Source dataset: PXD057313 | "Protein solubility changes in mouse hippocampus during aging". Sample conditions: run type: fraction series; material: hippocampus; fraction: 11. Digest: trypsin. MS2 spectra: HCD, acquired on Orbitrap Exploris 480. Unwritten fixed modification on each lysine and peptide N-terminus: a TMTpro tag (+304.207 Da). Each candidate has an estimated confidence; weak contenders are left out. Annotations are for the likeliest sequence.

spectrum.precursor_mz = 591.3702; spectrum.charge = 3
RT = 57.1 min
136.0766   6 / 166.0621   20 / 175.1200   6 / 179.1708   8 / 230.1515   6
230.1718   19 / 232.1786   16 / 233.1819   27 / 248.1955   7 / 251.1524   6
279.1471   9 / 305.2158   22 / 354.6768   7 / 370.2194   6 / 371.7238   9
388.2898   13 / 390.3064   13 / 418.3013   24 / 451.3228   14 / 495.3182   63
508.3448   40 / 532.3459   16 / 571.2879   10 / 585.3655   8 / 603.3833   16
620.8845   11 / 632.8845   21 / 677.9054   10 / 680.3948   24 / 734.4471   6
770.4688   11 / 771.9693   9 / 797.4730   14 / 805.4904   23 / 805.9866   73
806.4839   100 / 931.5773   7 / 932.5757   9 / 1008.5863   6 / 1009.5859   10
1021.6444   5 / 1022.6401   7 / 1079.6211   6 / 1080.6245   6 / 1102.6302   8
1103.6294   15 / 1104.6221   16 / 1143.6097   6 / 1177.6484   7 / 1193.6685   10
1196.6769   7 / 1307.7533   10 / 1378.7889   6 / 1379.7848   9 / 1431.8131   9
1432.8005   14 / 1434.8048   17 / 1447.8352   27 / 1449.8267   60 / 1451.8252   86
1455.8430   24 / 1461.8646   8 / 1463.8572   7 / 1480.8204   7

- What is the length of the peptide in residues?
  9 amino acid residues.

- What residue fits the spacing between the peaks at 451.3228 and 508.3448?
  The gap equals 57.0220 and corresponds to glycine (G), which has a residue mass of 57.0215.

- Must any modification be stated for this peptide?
  No modifications to list.

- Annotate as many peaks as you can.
  451.3228 y1 +K, 508.3448 y2 +G, 680.3948 y4 +GD, 585.3655 y6++ +GK, 620.8845 y7++ +A, 677.9054 y8++ +N, 418.3013 b1 +L, 532.3459 b2 +N, 603.3833 b3 +A, 632.8845 b7++, 390.3064 a1, 305.2158 intact tag

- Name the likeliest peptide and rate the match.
  LNAGKGDGK
Match probability: 99%